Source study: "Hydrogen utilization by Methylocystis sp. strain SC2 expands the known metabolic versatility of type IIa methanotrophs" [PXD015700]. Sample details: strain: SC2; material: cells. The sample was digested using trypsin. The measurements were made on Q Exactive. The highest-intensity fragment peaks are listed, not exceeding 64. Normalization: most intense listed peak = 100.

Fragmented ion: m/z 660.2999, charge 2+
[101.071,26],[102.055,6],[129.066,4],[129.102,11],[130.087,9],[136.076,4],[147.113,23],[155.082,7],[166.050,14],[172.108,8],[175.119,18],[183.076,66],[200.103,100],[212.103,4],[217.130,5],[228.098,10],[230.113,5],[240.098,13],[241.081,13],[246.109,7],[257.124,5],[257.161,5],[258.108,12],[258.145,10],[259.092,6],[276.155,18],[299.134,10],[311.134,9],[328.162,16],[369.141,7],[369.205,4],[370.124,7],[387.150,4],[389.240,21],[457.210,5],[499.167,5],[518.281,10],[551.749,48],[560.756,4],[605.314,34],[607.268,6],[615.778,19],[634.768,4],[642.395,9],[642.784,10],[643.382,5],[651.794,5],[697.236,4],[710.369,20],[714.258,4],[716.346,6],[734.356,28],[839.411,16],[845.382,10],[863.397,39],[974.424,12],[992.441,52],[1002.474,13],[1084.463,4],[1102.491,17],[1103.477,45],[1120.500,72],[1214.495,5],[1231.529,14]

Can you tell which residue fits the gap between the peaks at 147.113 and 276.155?
The difference is 129.042, which corresponds to glutamate (E), residue mass 129.043.

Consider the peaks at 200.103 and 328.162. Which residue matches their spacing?
The match is glutamine (Q): gap 128.059, residue mass 128.059.

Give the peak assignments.
y(1) 147.113, y(2) 276.155, y(3) 389.240, y(4) 518.281, y(5) 605.314, y(6) 734.356, y(7) 863.397, y(8) 992.441, y(9) 1120.500, y(9)^2+ 560.756, b(2) 200.103, b(3) 328.162, y(1)-18 129.102, y(1)-17 130.087, y(2)-18 258.145, y(6)-18 716.346, y(7)-18 845.382, y(8)-18 974.424, y(9)-18 1102.491, y(9)-17 1103.477, y(9)-18^2+ 551.749, y(10)-17 1231.529, y(10)-18^2+ 615.778, b(2)-17 183.076, b(3)-17 311.134, a(2) 172.108, prec-17^2+ 651.794, internal-QE-28 230.113, internal-QE-18 240.098, internal-EE-18 241.081, internal-QQ 257.124, internal-QE 258.108, internal-EE 259.092, internal-QEE-18 369.141, internal-QEE 387.150, imm(Q) 101.071, imm(E) 102.055

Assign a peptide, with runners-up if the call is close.
AQQEEESELEK (secure, 99%)